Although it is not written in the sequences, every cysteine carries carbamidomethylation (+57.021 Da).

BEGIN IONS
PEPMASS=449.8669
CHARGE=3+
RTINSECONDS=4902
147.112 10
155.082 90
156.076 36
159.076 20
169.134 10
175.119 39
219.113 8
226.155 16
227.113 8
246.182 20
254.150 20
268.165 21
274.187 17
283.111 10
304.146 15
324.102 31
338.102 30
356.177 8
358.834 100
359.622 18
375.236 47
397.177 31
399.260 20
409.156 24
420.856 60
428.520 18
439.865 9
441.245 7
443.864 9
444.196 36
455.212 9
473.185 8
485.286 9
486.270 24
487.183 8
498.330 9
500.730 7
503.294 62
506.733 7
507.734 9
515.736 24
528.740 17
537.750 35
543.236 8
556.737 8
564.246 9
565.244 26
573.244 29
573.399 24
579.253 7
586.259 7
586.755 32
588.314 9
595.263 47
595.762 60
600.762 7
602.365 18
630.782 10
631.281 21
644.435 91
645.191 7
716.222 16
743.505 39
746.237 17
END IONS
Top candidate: SADFSEAVQTVR, carrying a calcium ion in place of two protons (+37.947 Da) at an undetermined site (0.90)
From protein: Major outer membrane protein (Bd0427, Q6MQN4)
Residues: 90-101
What each peak is:
| m/z | ion |
|---|---|
| 175.119 | y1 |
| 274.187 | y2 |
| 375.236 | y3 |
| 503.294 | y4 |
| 602.365 | y5 |
| 537.750 | y9²⁺ |
| 358.834 | y9³⁺ |
| 595.263 | y10²⁺ |
| 397.177 | y10³⁺ |
| 630.782 | y11²⁺ |
| 420.856 | y11³⁺ |
| 159.076 | b2 |
| 746.237 | b7 |
| 485.286 | y4-H2O |
| 486.270 | y4-NH3 |
| 455.212 | y8-H2O²⁺ |
| 528.740 | y9-H2O²⁺ |
| 586.259 | y10-H2O²⁺ |
| 586.755 | y10-NH3²⁺ |
| 443.864 | prec-H2O³⁺ |
| 444.196 | prec-NH3³⁺ |
| 338.102 | int. E(ca)AV |
| 595.762 | y10²⁺ 13C |

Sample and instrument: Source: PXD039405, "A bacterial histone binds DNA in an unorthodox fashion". Experimental condition: organism: Bdellovibrio bacteriovorus; material: cells; extract: whole cell extract; method: Q Exactive, HCD, 120 min gradient. Digest: trypsin. Ion dissociation was performed by HCD.